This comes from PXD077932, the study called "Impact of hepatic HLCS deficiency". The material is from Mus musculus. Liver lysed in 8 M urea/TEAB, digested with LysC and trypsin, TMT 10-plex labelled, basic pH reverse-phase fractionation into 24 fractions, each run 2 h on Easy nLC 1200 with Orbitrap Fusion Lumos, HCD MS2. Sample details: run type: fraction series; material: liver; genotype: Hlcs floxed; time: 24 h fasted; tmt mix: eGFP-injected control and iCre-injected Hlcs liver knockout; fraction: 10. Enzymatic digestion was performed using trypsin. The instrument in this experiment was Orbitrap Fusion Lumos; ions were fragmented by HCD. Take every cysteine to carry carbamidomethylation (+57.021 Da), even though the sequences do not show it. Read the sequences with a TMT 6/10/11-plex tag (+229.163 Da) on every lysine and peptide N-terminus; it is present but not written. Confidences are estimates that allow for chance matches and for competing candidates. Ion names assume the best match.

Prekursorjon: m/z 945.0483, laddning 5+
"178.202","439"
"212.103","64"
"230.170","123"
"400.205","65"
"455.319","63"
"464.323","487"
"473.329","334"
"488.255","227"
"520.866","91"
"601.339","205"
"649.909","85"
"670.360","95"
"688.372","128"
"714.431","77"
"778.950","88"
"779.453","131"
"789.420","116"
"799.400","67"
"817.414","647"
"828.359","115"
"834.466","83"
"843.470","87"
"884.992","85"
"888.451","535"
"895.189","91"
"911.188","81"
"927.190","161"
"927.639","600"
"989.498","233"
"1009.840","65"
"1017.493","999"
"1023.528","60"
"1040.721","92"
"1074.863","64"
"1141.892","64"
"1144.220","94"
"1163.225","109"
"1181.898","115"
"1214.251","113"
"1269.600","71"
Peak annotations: {"473.329": "y2 +PK", "927.639": "y4 +PK", "464.323": "y4(2+)", "1040.721": "y5 +I", "520.866": "y5(2+)", "649.909": "y7(2+) +EE", "714.431": "y8(2+) +E", "778.950": "y9(2+) +E", "843.470": "y10(2+) +E", "488.255": "b2 +EE", "601.339": "b3 +I", "688.372": "b4 +S", "817.414": "b5 +E", "888.451": "b6 +A", "1017.493": "b7 +E", "455.319": "y2-H2O", "834.466": "y10-H2O(2+)", "670.360": "b4-H2O", "799.400": "b5-H2O", "789.420": "a5", "989.498": "a7", "212.103": "internal PGG", "230.170": "intact tag", "779.453": "y9(2+) M+1"}
Sequence: EEISEAEPGGGSSGDGRPPEESTQEM[Oxidation]M[Oxidation]EEEEEIPKPK
Match confidence: probable, 90%
PTMs: oxidation on M26 and oxidation on M27
Chemical formula: C187[13C]12H317N46[15N]3O78S2
Precursor mass error: -1.0 ppm
Cleavages seen: 13 of 36
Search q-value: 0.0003
Protein: Eukaryotic peptide chain release factor GTP-binding subunit ERF3A (Gspt1, Q8R050)
Neutral mass: 4720.205 Da